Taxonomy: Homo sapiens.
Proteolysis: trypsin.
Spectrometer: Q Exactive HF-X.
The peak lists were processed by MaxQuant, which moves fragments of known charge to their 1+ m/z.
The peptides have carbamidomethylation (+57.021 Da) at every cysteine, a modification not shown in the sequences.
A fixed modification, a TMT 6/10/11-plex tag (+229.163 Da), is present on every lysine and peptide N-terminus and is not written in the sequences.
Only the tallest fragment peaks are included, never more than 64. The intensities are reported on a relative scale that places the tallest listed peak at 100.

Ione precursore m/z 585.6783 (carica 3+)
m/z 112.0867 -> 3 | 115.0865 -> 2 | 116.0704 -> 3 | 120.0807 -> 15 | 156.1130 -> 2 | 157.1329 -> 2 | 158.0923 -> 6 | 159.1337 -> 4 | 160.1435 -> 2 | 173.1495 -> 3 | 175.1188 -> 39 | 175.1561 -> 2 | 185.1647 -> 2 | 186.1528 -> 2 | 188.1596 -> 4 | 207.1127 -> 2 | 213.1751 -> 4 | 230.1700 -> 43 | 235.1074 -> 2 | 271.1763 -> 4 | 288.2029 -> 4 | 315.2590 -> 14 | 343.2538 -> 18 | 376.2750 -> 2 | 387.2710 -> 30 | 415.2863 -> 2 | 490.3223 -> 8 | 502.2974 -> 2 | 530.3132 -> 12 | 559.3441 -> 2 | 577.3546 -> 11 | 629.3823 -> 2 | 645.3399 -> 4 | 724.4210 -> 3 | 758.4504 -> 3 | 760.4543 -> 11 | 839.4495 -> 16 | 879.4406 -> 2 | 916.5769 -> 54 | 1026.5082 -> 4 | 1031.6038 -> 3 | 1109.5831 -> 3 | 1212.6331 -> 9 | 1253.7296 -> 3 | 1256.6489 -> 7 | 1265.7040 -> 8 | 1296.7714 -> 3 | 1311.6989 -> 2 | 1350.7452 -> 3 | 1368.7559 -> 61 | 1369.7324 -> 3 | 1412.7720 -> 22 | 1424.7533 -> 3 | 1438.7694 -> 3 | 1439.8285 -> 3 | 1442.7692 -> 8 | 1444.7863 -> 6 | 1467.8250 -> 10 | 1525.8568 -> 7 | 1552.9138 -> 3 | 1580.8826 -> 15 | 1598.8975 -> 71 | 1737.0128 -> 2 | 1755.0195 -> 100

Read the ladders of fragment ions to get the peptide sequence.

A neutral mass of 1754.013 Da follows from the precursor at m/z 585.6783 with charge 3+.

y-ion series, C-terminus onward, starting at 19.018 (water plus a proton):
y1 175.1188: +156.1010 = R
y2 288.2029: +113.0841 = L/I
y3 387.2710: +99.0681 = V
y4 502.2974: +115.0264 = D
y6 916.5769: +414.2795 = a gap that fits G + K(+229.16) (order open)
y7 1031.6038: +115.0269 = D
y9 1265.7040: +234.1002 = a gap that fits A + Y, or F + S, or H + P (order open)
y10 1412.7720: +147.0680 = F
Last y ion to MH+: 342.25 = L/I with the terminal +229.16

The b ions, taken from the N-terminus, build up from a proton (1.007):
b1 343.2538: +342.2465 = L/I with the terminal +229.16
b2 490.3223: +147.0685 = F
b3 577.3546: +87.0323 = S
b4 724.4210: +147.0664 = F
b5 839.4495: +115.0285 = D
b7 1253.7296: +414.2801 = a gap that fits G + K(+229.16) (order open)
b8 1368.7559: +115.0263 = D
b9 1467.8250: +99.0691 = V
Final b -> MH+ less water: 269.18 = a gap that fits L/I + R (order open)

That gives LFSFD{414.2801}DVLR; these steps do not settle the rest. L = Leu or Ile.

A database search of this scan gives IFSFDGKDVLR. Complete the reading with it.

414.2801 Da is GK(tmt), whose residues add up to 414.279.
Its calculated mass is 1754.013 Da, and the precursor gives 1754.013.

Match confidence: 0.99
Fragment matches: 175.1188 [y1] | 288.2029 [y2] | 387.2710 [y3] | 502.2974 [y4] | 916.5769 [y6] | 1031.6038 [y7] | 1265.7040 [y9] | 1412.7720 [y10] | 343.2538 [b1] | 490.3223 [b2] | 577.3546 [b3] | 724.4210 [b4] | 839.4495 [b5] | 1253.7296 [b7] | 1368.7559 [b8] | 1467.8250 [b9] | 158.0923 [y1-NH3] | 271.1763 [y2-NH3] | 559.3441 [b3-H2O] | 1350.7452 [b8-H2O] | 315.2590 [a1] | 1439.8285 [a9] | 1755.0195 [parent] | 207.1127 [int. FS-CO] | 235.1074 [int. FS] | 415.2863 [int. GK] | 530.3132 [int. DGK] | 629.3823 [int. GKDV] | 645.3399 [int. DGKD] | 112.0867 [R-NH3 immonium] | 120.0807 [F immonium] | 230.1700 [whole tag]